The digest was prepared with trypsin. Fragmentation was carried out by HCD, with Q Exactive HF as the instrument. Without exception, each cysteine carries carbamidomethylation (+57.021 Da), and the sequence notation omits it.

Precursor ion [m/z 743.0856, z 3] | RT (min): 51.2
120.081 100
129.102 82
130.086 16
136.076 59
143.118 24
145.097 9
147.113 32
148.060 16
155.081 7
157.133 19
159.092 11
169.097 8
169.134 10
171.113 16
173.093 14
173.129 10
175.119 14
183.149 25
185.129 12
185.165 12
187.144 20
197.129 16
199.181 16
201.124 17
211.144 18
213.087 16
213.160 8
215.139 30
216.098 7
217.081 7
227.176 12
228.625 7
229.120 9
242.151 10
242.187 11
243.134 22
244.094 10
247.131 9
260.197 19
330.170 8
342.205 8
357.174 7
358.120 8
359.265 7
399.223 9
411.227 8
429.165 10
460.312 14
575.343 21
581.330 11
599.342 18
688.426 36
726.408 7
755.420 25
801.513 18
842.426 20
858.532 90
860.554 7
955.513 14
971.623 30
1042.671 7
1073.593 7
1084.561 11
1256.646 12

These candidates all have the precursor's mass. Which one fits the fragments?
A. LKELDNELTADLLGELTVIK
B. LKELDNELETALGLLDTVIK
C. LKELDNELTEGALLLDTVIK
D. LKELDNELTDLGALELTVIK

B.

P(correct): 0.99
Annotation: 129.10 -> y1-H2O | 130.09 -> y1-NH3 | 147.11 -> y1 | 242.15 -> ALG internal | 242.19 -> b2 | 260.20 -> y2 | 330.17 -> LDT internal | 342.21 -> LLD internal | 359.27 -> y3 | 399.22 -> GLLD internal | 460.31 -> y4 | 575.34 -> y5 | 581.33 -> b5-H2O | 599.34 -> b5 | 688.43 -> y6 | 801.51 -> y7 | 842.43 -> b7 | 858.53 -> y8 | 955.51 -> b8 | 971.62 -> y9 | 1042.67 -> y10 | 1084.56 -> b9 | 1256.65 -> b11